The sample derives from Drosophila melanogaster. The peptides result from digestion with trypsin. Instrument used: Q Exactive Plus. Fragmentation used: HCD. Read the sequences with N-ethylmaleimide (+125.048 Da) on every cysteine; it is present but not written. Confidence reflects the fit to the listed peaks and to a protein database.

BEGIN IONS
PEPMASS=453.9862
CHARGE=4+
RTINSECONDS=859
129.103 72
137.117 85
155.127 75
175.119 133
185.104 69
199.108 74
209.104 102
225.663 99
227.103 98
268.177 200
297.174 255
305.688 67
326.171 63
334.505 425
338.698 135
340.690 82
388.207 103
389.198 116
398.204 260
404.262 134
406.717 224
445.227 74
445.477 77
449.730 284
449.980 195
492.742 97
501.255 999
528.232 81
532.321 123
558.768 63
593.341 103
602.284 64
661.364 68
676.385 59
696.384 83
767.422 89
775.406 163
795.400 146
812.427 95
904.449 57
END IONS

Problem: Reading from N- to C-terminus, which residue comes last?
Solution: Arginine (R)

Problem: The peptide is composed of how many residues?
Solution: The peptide has 15 residues.

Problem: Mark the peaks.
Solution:
y1	175.119
int PE-CO	199.108
int PE	227.103
b2-NH3	268.177
b5-NH3++	297.174
b5++	305.688
int PLD	326.171
y8+++	334.505
b6-NH3++	340.690
y6++	388.207
b7-NH3++	398.204
y3	404.262
b7++	406.717
parent-NH3++++	449.730
parent-NH3++++ iso1	449.980
y8-NH3++	492.742
y8++	501.255
int PLDSD	528.232
y4	532.321
y9++	558.768
b5-NH3	593.341
y10++	602.284
y5	661.364
y6	775.406
b7-NH3	795.400
b7	812.427
y7	904.449

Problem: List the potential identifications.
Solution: KRPLDSDPENEQTKR
Confidence: almost certain, 99%

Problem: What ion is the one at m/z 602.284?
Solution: The m/z 602.284 peak is y10++, meaning the last 10 residues (SDPENEQTKR), charge 2+.

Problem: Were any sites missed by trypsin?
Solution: Yes; the enzyme missed 2, after K1 and K14.